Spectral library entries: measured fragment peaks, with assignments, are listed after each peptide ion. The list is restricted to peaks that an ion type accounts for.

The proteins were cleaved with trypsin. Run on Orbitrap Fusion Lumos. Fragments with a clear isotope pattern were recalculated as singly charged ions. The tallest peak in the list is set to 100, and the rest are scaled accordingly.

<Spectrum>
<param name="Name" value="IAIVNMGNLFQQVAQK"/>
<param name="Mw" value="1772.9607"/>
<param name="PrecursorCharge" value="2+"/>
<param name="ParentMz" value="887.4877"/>
<peakList>
  <pt mz="120.081" i="9" label="imm(F)"/>
  <pt mz="147.113" i="5" label="y1"/>
  <pt mz="185.128" i="50" label="b2"/>
  <pt mz="284.195" i="7" label="internal-AIV"/>
  <pt mz="298.212" i="40" label="b3"/>
  <pt mz="346.209" i="20" label="y3"/>
  <pt mz="848.461" i="18" label="y7"/>
  <pt mz="1132.614" i="95" label="y10"/>
  <pt mz="1263.650" i="22" label="y11"/>
  <pt mz="1377.695" i="100" label="y12"/>
  <pt mz="1476.762" i="21" label="y13"/>
</peakList>
</Spectrum>
Match probability: 99%